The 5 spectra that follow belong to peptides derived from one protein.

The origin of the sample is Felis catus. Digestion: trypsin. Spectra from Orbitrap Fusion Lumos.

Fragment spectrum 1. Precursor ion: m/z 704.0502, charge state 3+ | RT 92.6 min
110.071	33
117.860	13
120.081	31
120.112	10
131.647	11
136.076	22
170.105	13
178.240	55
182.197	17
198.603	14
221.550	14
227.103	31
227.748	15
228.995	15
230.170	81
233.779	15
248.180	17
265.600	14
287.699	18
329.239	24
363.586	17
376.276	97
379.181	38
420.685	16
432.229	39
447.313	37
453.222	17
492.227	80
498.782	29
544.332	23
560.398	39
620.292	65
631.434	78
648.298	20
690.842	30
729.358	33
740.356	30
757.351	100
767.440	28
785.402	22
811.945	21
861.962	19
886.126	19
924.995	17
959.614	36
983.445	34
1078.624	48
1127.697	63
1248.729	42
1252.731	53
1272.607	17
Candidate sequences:
1. [TMT6plex]-SN[Deamidated]MGHPEPASGLAALAK[TMT6plex] 98%
Fragment matches:
  110.07 immonium H
  227.10 internal PE
  230.17 whole tag
  376.28 y1
  379.18 b5^2
  432.23 b2
  447.31 y2
  492.23 b7^2
  560.40 y3
  620.29 b4
  631.43 y4
  648.30 b11^2
  729.36 a5
  740.36 b13^2
  757.35 b5
  959.61 y8
  983.45 b7
  1127.70 y10

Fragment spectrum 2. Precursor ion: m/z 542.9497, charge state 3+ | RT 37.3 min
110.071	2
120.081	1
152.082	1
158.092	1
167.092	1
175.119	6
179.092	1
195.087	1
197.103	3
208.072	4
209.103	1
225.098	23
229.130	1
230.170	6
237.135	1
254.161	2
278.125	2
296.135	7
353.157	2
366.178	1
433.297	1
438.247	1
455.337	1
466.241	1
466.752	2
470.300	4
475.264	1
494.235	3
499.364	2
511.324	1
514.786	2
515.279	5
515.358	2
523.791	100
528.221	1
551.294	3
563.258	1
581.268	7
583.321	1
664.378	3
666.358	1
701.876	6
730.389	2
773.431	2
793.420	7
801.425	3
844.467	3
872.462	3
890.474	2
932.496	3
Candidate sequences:
1. SHAGLDPRELSFAAR 99%
Fragment matches:
  110.07 immonium H
  120.08 immonium F
  158.09 y1-NH3
  175.12 y1
  197.10 a2
  209.10 internal HA
  225.10 b2
  229.13 y2-NH3
  254.16 internal PR
  278.13 b3-H2O
  296.14 b3
  353.16 b4
  438.25 a5
  466.24 b5
  466.75 y8-NH3^2
  475.26 y8^2
  514.79 y9-H2O^2
  515.28 y9-NH3^2
  523.79 y9^2
  551.29 y5
  563.26 b6-H2O
  581.27 b6
  583.32 internal PRELS
  664.38 y6
  666.36 y12^2
  701.88 y13^2
  730.39 internal PRELSF
  793.42 y7
  932.50 y8-NH3

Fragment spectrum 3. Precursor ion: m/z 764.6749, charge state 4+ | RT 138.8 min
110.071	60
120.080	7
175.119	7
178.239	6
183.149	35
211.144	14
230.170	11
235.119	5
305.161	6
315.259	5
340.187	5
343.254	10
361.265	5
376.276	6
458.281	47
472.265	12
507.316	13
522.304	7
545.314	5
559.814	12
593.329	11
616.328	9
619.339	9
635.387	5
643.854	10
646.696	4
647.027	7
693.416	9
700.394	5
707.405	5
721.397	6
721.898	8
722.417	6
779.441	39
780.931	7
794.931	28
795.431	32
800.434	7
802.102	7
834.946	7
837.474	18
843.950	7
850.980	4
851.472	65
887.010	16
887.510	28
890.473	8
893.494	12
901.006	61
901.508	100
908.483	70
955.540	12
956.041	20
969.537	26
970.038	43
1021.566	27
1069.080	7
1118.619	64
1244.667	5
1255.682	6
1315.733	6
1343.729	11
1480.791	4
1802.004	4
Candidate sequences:
1. [TMT6plex]-LN[Deamidated]SVQSSERPLFLVHPIEGSITVFR 99%
Fragment matches:
  110.07 immonium H
  120.08 immonium F
  175.12 y1
  183.15 internal PL-CO
  211.14 internal PL
  230.17 whole tag
  235.12 internal HP
  305.16 y2-NH3
  315.26 a1
  340.19 internal PIE
  343.25 b1
  458.28 b2
  522.30 y4
  545.31 b3
  559.81 y10^2
  616.33 b9^2
  619.34 y11-H2O^2
  635.39 y5
  646.70 b15^3
  647.03 b15^3 M+1
  721.40 b11^2
  721.90 b11^2 M+1
  722.42 y6
  779.44 y7
  794.93 b12^2
  795.43 b12^2 M+1
  851.47 b13^2
  890.47 y8-H2O
  901.01 b14^2
  901.51 b14^2 M+1
  908.48 y8
  969.54 b15^2
  970.04 b15^2 M+1
  1021.57 y9
  1118.62 y10
  1255.68 y11

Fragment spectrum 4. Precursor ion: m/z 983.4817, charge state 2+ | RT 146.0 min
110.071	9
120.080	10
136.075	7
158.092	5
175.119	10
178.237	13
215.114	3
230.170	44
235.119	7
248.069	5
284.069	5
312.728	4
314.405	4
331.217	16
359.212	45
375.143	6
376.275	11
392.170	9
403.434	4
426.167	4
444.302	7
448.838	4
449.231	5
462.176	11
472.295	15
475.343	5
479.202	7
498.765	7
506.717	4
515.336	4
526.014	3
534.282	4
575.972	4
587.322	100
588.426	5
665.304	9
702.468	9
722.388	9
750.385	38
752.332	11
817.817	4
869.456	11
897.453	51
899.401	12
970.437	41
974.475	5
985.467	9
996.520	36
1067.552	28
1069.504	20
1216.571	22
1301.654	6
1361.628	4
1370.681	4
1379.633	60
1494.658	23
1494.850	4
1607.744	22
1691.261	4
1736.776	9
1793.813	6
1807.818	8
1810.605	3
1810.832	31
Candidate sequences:
1. [TMT6plex]-ELDYFVAFSSVSC[Carbamidomethyl]GR 99%
Fragment matches:
  120.08 immonium F
  136.08 immonium Y
  158.09 y1-NH3
  175.12 y1
  215.11 y2-NH3
  230.17 whole tag
  248.07 internal SC[Carbamidomethyl]
  331.22 a1
  359.21 b1
  375.14 y3-NH3
  392.17 y3
  426.17 internal DYF
  444.30 a2
  462.18 y4-NH3
  472.30 b2
  479.20 y4
  587.32 b3
  665.30 y6
  722.39 a4
  750.39 b4
  752.33 y7
  869.46 a5
  897.45 b5
  899.40 y8
  970.44 y9
  974.48 p-H2O^2
  996.52 b6
  1067.55 b7
  1069.50 y10
  1216.57 y11
  1301.65 b9
  1361.63 y12-H2O
  1370.68 b10-H2O
  1379.63 y12
  1494.66 y13
  1607.74 y14

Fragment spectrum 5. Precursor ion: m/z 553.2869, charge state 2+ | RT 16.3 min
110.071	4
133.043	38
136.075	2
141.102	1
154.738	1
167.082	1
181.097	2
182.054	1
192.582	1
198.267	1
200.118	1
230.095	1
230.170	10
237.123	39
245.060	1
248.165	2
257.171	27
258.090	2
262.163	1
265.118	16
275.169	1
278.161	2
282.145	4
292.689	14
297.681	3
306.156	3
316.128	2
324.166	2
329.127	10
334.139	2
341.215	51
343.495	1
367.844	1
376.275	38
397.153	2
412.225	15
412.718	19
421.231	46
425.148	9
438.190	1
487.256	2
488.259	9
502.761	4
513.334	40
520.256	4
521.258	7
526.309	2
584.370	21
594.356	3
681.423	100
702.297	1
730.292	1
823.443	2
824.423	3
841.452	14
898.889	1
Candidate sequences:
1. TYC[Carbamidomethyl]PAHK[TMT6plex] 99%
Fragment matches:
  110.07 immonium H
  133.04 immonium C(cam)
  136.08 immonium Y
  230.10 internal C[Carbamidomethyl]P-CO
  230.17 whole tag
  237.12 a2
  258.09 internal C[Carbamidomethyl]P
  265.12 b2
  306.16 internal PAH
  329.13 internal C[Carbamidomethyl]PA
  341.22 y4^2
  376.28 y1
  397.15 a3
  412.72 y5-NH3^2
  421.23 y5^2
  425.15 b3
  502.76 y6^2
  513.33 y2
  584.37 y3
  681.42 y4
  702.30 a6
  730.29 b6
  824.42 y5-NH3
  841.45 y5

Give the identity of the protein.
Fatty acid synthase (FASN, A0ABI7YDG3).